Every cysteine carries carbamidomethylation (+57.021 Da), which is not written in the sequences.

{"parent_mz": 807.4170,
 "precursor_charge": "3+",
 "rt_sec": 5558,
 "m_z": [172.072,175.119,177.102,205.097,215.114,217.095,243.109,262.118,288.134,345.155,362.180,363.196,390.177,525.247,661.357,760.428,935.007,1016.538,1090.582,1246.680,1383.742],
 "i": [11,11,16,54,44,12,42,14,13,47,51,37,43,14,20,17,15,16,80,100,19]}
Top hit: FGGGAYAVSGGLHGVGSSVVNALSTR (confidence 0.90)
Elemental formula: C105H166N32O34 | Bond coverage: 10 of 25 | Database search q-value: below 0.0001 | Precursor neutral mass: 2419.229 Da
Ions assigned: 1246.680 = y13; 1090.582 = y11; 205.097 = b2; 362.180 = a5; 390.177 = b5; 243.109 = int. GGGA; 363.196 = y3; 661.357 = y6; 1383.742 = y14; 760.428 = y7; 177.102 = a2; 1016.538 = y10-NH3; 262.118 = b3; 175.119 = y1; 172.072 = int. GGG

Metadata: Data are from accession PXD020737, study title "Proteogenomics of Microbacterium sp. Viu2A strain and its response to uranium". This sample is of Microbacterium sp. origin. Recorded for this sample: strain: Viu2A. Proteolysis was carried out with trypsin. The instrument was Q Exactive HF.